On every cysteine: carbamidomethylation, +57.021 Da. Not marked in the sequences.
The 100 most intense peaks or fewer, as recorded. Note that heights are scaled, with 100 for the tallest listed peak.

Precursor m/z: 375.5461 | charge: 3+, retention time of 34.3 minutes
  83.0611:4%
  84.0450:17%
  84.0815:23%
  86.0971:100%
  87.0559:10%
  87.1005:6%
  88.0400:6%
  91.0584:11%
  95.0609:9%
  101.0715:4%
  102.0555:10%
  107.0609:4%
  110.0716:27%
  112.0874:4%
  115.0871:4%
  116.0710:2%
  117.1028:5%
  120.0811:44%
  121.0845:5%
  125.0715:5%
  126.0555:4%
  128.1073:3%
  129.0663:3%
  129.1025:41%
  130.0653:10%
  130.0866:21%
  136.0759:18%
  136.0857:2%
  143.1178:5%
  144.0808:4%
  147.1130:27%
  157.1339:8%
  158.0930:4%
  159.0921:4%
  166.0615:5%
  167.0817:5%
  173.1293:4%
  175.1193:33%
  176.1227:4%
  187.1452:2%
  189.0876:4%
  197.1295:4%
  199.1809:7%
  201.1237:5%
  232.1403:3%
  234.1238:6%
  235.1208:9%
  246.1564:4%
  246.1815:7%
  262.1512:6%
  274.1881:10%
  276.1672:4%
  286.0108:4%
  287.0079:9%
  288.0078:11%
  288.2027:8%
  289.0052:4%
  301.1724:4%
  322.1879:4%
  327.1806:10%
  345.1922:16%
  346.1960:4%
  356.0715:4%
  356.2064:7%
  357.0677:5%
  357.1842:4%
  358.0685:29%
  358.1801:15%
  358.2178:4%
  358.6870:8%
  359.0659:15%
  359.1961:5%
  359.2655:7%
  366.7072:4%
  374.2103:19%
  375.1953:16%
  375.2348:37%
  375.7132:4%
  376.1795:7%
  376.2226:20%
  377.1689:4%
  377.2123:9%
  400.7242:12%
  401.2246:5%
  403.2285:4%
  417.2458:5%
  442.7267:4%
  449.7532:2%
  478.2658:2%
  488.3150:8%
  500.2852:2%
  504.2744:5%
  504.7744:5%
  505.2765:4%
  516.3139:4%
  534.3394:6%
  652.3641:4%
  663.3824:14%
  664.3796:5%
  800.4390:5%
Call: VQPHFIEVR
Confidence in the match: firm, 99%
Modifications: none | Chemical formula: C52H81N15O13 | Calculated monoisotopic mass: 1123.6138 Da | Mass error: +2.3 ppm | Share of listed intensity explained: 34% | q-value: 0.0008 | Measured neutral mass: 1123.616 Da
Annotated peaks: 84.0450 E-H2O immonium, 86.0971 L/I immonium, 87.1005 L/I immonium M+1, 101.0715 Q immonium, 102.0555 E immonium, 110.0716 H immonium, 112.0874 R-NH3 immonium, 120.0811 F immonium, 121.0845 F immonium M+1, 158.0930 y1-NH3+, 175.1193 y1+, 176.1227 y1+ M+1, 274.1881 y2+, 400.7242 y6++, 401.2246 y6++ M+1, 403.2285 y3+, 504.2744 y8-H2O++, 504.7744 y8-H2O++ M+1, 505.2765 y8-H2O++ M+2, 516.3139 y4+, 663.3824 y5+, 664.3796 y5+ M+1, 800.4390 y6+

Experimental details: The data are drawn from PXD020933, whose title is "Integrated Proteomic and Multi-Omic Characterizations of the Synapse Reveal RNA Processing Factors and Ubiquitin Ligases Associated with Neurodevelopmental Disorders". Organisms in this study: Homo sapiens and Mus musculus. PSD fractionation (sucrose/Triton/deoxycholate) or antibody immunoprecipitation from cortex lysate; SDS-PAGE, gel slices trypsin-digested, peptides extracted, stage-tip desalting; nanoLC (EASY-nLC1200) on Q Exactive Plus Orbitrap. Recorded for this sample: strain: hiPSC-derived induced neurons; material: induced neurons; time: 3 weeks; extract: postsynaptic density fraction. Enzyme: trypsin. Precursors were fragmented using HCD.